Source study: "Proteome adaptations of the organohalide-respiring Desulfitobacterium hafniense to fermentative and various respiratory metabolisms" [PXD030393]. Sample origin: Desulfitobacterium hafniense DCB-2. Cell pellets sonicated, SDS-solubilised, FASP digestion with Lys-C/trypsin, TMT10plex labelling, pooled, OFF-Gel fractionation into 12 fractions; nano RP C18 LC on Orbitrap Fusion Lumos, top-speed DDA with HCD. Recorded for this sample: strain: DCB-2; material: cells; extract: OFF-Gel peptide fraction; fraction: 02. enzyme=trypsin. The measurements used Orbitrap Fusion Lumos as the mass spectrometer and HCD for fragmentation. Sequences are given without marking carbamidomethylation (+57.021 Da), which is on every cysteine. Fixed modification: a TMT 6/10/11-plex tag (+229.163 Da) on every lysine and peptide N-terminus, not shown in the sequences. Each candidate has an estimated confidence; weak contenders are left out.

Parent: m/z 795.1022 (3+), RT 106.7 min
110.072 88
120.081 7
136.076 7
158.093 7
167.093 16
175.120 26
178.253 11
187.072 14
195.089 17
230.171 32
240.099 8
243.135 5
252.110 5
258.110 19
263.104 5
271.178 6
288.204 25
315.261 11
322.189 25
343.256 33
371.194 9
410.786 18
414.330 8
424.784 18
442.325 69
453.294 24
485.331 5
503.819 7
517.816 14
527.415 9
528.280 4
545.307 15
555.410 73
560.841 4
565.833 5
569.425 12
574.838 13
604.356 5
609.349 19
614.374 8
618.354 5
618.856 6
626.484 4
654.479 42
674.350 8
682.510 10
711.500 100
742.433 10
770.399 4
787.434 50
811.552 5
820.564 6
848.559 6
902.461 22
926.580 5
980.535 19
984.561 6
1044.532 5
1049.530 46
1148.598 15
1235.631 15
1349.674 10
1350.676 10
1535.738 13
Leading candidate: LVIVGHGENSVFDIEQELR (0.99)
Formula: C103[13C]4H172N27[15N]O33 | Theoretical neutral mass: 2382.2746 Da | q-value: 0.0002 | Protein: Polysaccharide biosynthesis protein CapD (Dhaf_4505, B8FWK8) | Protein positions: 302-320
Peaks accounted for: 711.500 [b5], 110.072 [imm(H)], 555.410 [b3], 442.325 [b2], 787.434 [y6], 1049.530 [y8], 654.479 [b4], 343.256 [b1], 230.171 [intact tag], 175.120 [y1], 288.204 [y2], 453.294 [b7 2+], 902.461 [y7], 609.349 [b10-H2O 2+], 258.110 [internal-EQ], 424.784 [b6 2+], 195.089 [internal-GH], 167.093 [internal-GH-CO], 1235.631 [y10], 545.307 [y4], 1148.598 [y9], 187.072 [internal-GE], 517.816 [b8 2+], 1535.738 [y13], 574.838 [b9 2+], 315.261 [a1], 1350.676 [y11 13C], 1349.674 [y11], 371.194 [internal-IEQ], 527.415 [a3], 674.350 [y5], 240.099 [internal-EQ-H2O], 414.330 [a2], 158.093 [y1-NH3], 120.081 [imm(F)], 820.564 [a6], 271.178 [y2-NH3], 848.559 [b6], 618.856 [b10 2+ 13C], 243.135 [internal-IE], 618.354 [b10 2+], 252.110 [internal-GHG], 263.104 [internal-FD], 565.833 [b9-H2O 2+], 626.484 [a4], 528.280 [y4-NH3]